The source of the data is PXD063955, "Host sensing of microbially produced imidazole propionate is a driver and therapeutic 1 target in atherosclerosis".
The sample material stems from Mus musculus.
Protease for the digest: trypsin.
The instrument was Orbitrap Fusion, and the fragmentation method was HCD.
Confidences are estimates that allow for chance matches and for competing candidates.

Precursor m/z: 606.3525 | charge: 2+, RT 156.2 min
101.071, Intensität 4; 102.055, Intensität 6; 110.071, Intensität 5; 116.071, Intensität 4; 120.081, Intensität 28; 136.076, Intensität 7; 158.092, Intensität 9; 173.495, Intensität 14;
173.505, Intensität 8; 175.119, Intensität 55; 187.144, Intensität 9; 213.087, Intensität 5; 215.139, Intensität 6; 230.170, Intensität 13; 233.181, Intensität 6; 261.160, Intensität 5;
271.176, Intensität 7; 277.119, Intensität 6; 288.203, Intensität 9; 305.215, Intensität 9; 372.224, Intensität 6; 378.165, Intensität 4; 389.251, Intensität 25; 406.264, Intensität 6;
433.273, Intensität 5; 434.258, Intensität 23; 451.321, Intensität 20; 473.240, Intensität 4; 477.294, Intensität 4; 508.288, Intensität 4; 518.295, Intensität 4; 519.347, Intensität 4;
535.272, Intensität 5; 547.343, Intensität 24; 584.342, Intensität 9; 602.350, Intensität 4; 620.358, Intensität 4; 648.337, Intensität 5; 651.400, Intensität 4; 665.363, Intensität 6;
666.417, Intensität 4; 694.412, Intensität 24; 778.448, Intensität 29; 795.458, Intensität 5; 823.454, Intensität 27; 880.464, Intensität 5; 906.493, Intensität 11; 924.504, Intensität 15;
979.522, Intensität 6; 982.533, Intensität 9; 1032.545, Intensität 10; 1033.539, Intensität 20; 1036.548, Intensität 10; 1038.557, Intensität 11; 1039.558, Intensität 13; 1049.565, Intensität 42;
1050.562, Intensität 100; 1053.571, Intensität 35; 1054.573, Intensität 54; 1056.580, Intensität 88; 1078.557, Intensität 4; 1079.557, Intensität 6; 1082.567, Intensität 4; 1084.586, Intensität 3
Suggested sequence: (tmtpro)-EIFETLR
Estimated probability: 0.99
Competing matches: none in contention
Modifications: a TMTpro tag on the N-terminus; Molecular formula: C49[13C]7H91N11[15N]2O16; Calculated mass: 1210.6882 Da; Share of listed intensity explained: 37%; Bond coverage: 6 of 6; Neutral mass: 1210.690 Da; Residues whose order the peaks leave open: none
Peak labels:
  175.119 y1
  288.203 y2
  389.251 y3
  518.295 y4
  665.363 y5
  778.448 y6
  434.258 b1
  547.343 b2
  694.412 b3
  823.454 b4
  924.504 b5
  158.092 y1-NH3
  271.176 y2-NH3
  372.224 y3-NH3
  648.337 y5-NH3
  906.493 b5-H2O
  406.264 a1
  519.347 a2
  666.417 a3
  795.458 a4
  378.165 int FET
  102.055 imm(E)
  120.081 imm(F)
  305.215 whole tag